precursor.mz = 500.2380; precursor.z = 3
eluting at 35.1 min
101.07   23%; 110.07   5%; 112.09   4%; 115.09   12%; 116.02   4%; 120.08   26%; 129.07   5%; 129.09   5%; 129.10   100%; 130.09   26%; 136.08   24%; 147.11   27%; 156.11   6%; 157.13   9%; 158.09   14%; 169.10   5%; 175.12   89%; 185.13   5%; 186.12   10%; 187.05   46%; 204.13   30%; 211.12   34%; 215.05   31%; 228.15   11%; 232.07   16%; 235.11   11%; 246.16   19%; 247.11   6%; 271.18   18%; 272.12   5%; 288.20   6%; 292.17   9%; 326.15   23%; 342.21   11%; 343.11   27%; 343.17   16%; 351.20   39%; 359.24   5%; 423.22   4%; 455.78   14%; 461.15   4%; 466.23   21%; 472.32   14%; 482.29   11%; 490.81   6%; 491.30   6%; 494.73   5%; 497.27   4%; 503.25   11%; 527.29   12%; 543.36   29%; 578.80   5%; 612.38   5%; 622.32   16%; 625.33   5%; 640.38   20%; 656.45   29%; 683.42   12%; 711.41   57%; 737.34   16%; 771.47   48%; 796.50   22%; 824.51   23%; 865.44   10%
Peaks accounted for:
* 120.08 = Imm-F
* 129.10 = y1-H2O
* 130.09 = y1-NH3
* 136.08 = Imm-Y
* 147.11 = y1
* 186.12 = y2-H2O
* 204.13 = y2
* 232.07 = b2
* 272.12 = internal DGV
* 343.11 = b3
* 351.20 = y3
* 423.22 = y11+++
* 466.23 = y4
* 497.27 = y9++
* 578.80 = y10++
* 622.32 = y6
* 737.34 = y7
* 865.44 = y8
Sequence: C[Carbamidomethyl]AQ[Ammonia-loss]YKKDGVDFGK - medium
Observed mass: 1497.692 Da

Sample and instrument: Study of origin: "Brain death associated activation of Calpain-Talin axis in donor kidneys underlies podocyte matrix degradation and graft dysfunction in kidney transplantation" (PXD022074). Species sampled: Homo sapiens. Experimental condition: run type: fraction series; material: kidney cortex biopsy, pooled; fraction: gel slice 15. Proteins were subjected to digestion with trypsin. Spectra were acquired on Q Exactive HF.